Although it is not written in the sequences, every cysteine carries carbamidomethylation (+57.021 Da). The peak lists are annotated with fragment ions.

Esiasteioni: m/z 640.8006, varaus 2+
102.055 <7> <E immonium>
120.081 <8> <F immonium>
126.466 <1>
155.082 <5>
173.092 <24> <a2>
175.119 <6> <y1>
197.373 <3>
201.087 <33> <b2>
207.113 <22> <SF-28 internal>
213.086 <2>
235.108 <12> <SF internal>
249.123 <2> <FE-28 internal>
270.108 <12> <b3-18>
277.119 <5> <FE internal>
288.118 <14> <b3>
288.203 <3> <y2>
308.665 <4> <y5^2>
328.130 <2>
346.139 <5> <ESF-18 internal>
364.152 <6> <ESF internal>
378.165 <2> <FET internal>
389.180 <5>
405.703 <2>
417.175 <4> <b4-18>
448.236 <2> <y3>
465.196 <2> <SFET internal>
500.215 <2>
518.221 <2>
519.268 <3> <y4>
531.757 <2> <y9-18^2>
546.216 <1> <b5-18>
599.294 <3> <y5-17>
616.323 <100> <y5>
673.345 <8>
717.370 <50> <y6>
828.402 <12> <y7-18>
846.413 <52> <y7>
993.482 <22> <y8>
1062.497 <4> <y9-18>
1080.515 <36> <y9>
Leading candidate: AESFETPACIR
Conf.: 99%
Mods: only the fixed ones | Chemical formula: C54H85N15O19S | Intensity explained: 94% | Cleavages seen: 9 of 10 | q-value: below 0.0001 | From protein: J domain-containing protein (SMACR_04098, A0A8S8ZL96) | Location: 340-350

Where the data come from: Source species: Sordaria macrospora. The sample: strain: R19027 (wild type); genotype: wild type; genome: PRJNA391581; material: mycelium; time: 7 days; medium: BMM liquid medium; method: trypsin digestion, pH 8. Digestion was done with trypsin.